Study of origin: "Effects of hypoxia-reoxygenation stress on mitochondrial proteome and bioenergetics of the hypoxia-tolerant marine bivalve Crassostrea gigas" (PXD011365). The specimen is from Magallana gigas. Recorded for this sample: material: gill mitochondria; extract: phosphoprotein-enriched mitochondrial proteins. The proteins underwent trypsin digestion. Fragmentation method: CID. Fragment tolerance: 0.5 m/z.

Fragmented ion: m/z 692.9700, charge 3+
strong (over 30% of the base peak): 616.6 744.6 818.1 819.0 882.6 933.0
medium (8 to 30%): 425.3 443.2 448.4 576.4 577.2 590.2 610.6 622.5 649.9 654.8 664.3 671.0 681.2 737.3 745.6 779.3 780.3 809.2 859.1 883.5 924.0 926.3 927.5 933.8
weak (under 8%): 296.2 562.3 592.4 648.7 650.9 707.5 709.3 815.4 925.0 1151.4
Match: DPTEFFREEFDSESWR [almost certain]
Mods: none | Elemental formula: C93H125N23O32 | Theoretical neutral mass: 2075.8861 Da | Explained intensity: 67% | Residues the ladder does not order: R7-E9, W15-R16
Annotated peaks:
296.2  b3-H2O
425.3  b4-H2O
443.2  b4
448.4  y3
562.3  a5
576.4  b9++
577.2  y4
590.2  b5
622.5  y14+++
649.9  b10++
654.8  y15+++
664.3  y5
671.0  y10++
707.5  b11++
709.3  a6
737.3  b6
744.6  y11++
779.3  y6
780.3  y6 isotope
815.4  b13++
818.1  y12++
859.1  b14++
882.6  y13++
924.0  y14-H2O++
926.3  y7
927.5  y7 isotope
933.0  y14++
1151.4  b9